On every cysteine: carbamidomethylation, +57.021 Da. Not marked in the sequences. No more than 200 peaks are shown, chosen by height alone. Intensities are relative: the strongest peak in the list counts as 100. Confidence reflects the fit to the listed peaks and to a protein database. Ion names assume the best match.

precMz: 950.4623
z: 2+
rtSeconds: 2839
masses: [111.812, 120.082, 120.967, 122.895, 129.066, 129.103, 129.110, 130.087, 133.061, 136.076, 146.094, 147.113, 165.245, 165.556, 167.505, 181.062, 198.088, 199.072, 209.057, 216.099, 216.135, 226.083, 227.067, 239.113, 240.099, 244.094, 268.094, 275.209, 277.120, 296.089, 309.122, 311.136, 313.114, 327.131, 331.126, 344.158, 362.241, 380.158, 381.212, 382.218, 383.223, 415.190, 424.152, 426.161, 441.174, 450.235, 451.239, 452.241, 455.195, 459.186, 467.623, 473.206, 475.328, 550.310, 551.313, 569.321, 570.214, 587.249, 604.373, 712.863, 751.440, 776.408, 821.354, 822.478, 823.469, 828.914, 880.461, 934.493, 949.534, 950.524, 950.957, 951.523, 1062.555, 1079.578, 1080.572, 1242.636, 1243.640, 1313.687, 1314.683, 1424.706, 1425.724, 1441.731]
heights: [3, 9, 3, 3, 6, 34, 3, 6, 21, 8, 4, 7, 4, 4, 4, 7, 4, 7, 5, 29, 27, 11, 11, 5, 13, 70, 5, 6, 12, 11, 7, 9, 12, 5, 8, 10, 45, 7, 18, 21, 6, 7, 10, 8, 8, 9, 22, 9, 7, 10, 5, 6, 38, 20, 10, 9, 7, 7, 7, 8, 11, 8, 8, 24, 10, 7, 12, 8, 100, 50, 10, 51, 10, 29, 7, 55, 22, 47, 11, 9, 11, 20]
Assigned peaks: 120.082: Imm-F, 129.103: y1-H2O, 130.087: y1-NH3, 136.076: Imm-Y, 147.113: y1, 216.099: a2, 216.135: int SK, 226.083: b2-H2O, 227.067: b2-NH3, 244.094: b2, 275.209: y2, 277.120: int FE, 313.114: b3-H2O, 331.126: b3, 344.158: int SQQ, 362.241: y3, 441.174: b4-H2O, 459.186: b4, 475.328: y4, 570.214: b5-NH3, 587.249: b5, 604.373: y5, 712.863: y12-NH3++, 751.440: y6, 776.408: y13-H2O++, 821.354: b7, 822.478: y7, 828.914: y14++, 934.493: y8-NH3, 1062.555: y9-NH3, 1079.578: y9, 1242.636: y10, 1243.640: y10 isotope, 1313.687: y11, 1314.683: y11 isotope, 1424.706: y12-NH3, 1441.731: y12
ID: (+42.01)-SNSQQAYQEAFEISKK - 99%
Modifications: acetylation on the N-terminus
Chemical formula: C82H126N22O30
Theoretical neutral mass: 1898.9010 Da
Mass error: +4.7 ppm
Explained intensity: 54%
Taxon: Homo sapiens
Neutral mass: 1898.910 Da

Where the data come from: Material from Homo sapiens was analysed. The data were collected using HCD fragmentation.